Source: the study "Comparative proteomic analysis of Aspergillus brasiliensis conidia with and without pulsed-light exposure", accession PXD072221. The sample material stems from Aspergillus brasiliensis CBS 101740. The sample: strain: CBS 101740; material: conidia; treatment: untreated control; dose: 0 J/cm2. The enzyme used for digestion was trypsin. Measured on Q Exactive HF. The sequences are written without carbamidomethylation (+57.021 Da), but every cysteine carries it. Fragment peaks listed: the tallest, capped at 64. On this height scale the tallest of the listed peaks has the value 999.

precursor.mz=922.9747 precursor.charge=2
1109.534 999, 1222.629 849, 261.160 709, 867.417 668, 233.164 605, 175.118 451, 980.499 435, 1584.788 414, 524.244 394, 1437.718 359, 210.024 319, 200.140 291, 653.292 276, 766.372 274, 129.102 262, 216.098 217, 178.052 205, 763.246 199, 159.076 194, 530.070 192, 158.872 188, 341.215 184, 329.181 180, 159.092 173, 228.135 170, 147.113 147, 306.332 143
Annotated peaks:
175.118	y1 +R
524.244	y4 +GYE
653.292	y5 +E
766.372	y6 +L
867.417	y7 +T
980.499	y8 +L
1109.534	y9 +E
1222.629	y10 +L
1437.718	y12 +SQ
1584.788	y13 +F
261.160	b2 +FL
233.164	a2
216.098	internal SQ
329.181	internal SQL
Likeliest peptide: FLFSQLELTLEGYER [0.99]
Elemental formula: C86H129N19O26
Mass error: -0.4 ppm
Share of listed intensity explained: 72%
Backbone bonds with an ion: 10 of 14
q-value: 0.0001
Protein: GST N-terminal domain-containing protein (ASPBRDRAFT_35578, A0A1L9U2M5)
Organism: Aspergillus brasiliensis